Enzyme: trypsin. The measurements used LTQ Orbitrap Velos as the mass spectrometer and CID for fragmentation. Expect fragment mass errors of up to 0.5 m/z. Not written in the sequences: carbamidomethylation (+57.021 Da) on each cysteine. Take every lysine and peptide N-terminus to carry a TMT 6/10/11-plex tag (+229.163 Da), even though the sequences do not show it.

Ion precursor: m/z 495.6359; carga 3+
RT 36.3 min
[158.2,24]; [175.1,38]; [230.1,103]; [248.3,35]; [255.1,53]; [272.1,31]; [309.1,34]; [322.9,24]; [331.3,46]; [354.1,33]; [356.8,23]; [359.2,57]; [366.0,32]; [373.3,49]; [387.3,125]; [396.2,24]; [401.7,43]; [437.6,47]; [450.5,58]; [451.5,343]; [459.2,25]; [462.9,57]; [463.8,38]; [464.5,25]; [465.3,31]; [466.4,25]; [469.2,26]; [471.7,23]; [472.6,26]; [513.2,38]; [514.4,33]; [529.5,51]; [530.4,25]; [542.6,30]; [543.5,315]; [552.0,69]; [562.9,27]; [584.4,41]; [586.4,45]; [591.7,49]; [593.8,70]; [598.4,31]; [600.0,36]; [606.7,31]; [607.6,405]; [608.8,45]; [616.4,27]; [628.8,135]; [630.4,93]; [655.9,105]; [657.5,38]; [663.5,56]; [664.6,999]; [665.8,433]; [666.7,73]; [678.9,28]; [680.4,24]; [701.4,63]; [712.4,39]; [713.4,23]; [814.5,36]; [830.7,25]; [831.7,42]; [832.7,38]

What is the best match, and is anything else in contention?
1. GKEQALQPR, 99%

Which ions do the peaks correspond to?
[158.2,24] ?; [175.1,38] y1+; [230.1,103] ?; [248.3,35] ?; [255.1,53] ?; [272.1,31] y2+; [309.1,34] ?; [322.9,24] ?; [331.3,46] ?; [354.1,33] ?; [356.8,23] ?; [359.2,57] ?; [366.0,32] ?; [373.3,49] ?; [387.3,125] b3++; [396.2,24] ?; [401.7,43] ?; [437.6,47] ?; [450.5,58] ?; [451.5,343] b4++; [459.2,25] ?; [462.9,57] ?; [463.8,38] ?; [464.5,25] ?; [465.3,31] ?; [466.4,25] ?; [469.2,26] ?; [471.7,23] ?; [472.6,26] ?; [513.2,38] y4+; [514.4,33] ?; [529.5,51] ?; [530.4,25] ?; [542.6,30] ?; [543.5,315] b6++; [552.0,69] ?; [562.9,27] ?; [584.4,41] y5+; [586.4,45] ?; [591.7,49] ?; [593.8,70] ?; [598.4,31] ?; [600.0,36] ?; [606.7,31] ?; [607.6,405] b7++; [608.8,45] ?; [616.4,27] a2+; [628.8,135] ?; [630.4,93] ?; [655.9,105] b8++; [657.5,38] ?; [663.5,56] ?; [664.6,999] ?; [665.8,433] ?; [666.7,73] ?; [678.9,28] ?; [680.4,24] ?; [701.4,63] ?; [712.4,39] y6+; [713.4,23] y6+ iso1; [814.5,36] ?; [830.7,25] ?; [831.7,42] ?; [832.7,38] ?

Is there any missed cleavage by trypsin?
The peptide has 1, after K2.